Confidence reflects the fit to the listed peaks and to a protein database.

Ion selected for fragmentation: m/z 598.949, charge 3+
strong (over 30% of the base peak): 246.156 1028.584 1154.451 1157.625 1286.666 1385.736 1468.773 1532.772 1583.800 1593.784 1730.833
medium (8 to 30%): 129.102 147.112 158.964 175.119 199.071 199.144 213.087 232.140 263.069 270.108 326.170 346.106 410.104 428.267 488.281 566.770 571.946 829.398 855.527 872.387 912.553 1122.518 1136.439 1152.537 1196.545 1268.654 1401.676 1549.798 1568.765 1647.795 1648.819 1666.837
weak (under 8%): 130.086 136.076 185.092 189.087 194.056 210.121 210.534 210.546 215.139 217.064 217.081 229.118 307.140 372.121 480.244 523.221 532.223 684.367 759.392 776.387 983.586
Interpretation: M[+15.9949]DM[+15.9949]VEELRDGVLEAR
Confidence: 99%
Close rivals: -
Modifications: oxidation on M1 and oxidation on M3
Formula: C72H123N21O28S2
Matched intensity: 49%
Bonds covered: 10 of 14
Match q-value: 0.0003
Protein match: Putative Cation diffusion facilitator family transporter (NCAV_1598, A0A2K5ASY9)
Ions assigned: y1 +R 175.12 | y2 +A 246.16 | y4 +LE 488.28 | y7 +DGV 759.39 | y9 +LR 1028.58 | y10 +E 1157.63 | y11 +E 1286.67 | y12 +V 1385.74 | y13 +M[+15.9949] 1532.77 | y14 +D 1647.80 | b2 +M[+15.9949]D 263.07 | b3 +M[+15.9949] 410.10 | y11-H2O 1268.65 | y12-H2O++ 684.37 | y13-CH4SO 1468.77 | y14-CH4SO 1583.80 | b2-CH4SO 199.07 | b3-CH4SO 346.11

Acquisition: Biological source: Candidatus Nitrosocaldus cavascurensis. Conditions of this sample: material: cell membrane fraction; medium: freshwater medium with 1 mM ammonium chloride and 1 mM pyruvate; setting: bioreactor batch culture at 68 °C, pH 7.0; extract: n-dodecyl-beta-D-maltoside solubilized membrane proteins, blue-native PAGE gel bands. The proteins had been digested by trypsin. Mass spectrometer: Q Exactive HF. Fragment m/z values are singly charged equivalents where a charge could be assigned, and as recorded otherwise.